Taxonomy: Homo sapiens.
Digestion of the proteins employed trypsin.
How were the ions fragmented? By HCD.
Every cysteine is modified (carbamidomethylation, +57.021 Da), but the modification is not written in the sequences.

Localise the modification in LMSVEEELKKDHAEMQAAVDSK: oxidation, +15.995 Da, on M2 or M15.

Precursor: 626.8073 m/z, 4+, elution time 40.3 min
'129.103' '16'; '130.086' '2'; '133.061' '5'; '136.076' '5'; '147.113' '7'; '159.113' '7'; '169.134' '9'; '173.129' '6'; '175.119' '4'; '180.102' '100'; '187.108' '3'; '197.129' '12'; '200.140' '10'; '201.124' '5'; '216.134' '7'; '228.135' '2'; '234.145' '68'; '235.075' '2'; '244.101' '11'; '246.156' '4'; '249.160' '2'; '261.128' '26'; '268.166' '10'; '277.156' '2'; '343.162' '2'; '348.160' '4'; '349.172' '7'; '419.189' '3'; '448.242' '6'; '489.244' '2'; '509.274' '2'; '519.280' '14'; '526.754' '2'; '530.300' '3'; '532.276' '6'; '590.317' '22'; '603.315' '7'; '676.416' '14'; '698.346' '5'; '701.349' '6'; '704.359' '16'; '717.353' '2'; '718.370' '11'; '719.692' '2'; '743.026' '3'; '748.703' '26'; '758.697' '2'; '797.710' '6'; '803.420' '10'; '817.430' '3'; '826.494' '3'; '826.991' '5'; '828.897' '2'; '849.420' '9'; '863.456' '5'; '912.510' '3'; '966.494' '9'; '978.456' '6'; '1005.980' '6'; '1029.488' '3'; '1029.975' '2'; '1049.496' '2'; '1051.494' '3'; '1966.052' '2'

The site is M2, that is, LM[Oxidation]SVEEELKKDHAEMQAAVDSK. What is seen for b2 at 261.128, y20+++ at 748.703 and y8 at 849.420 fits M2 and does not fit M15.

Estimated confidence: confident
Explained peaks:
147.113: y1
234.145: y2
349.172: y3
448.242: y4
519.280: y5
590.317: y6
718.370: y7
849.420: y8
978.456: y9
1049.496: y10
1029.488: y18++
719.692: y19+++
748.703: y20+++
797.710: y21+++
261.128: b2
348.160: b3
129.103: y1-H2O
130.086: y1-NH3
216.134: y2-H2O
701.349: y7-NH3
197.129: b2-CH4SO
159.113: internal SV-CO
187.108: internal SV
235.075: internal M[Oxidation]S